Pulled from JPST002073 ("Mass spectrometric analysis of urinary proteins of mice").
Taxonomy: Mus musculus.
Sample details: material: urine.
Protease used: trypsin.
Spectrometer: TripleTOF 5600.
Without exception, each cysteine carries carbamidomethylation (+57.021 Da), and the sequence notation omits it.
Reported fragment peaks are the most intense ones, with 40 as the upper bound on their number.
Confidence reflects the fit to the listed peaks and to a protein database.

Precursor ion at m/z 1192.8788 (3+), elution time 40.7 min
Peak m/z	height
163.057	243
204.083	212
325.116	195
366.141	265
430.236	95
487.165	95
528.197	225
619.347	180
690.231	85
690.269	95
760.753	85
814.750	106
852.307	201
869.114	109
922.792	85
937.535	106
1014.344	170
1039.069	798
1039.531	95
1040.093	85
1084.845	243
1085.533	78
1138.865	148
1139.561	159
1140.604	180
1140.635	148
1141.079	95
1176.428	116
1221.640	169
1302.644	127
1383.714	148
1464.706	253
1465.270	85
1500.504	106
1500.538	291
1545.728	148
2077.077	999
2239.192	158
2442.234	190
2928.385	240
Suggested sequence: unknown
Observed mass: 3575.615 Da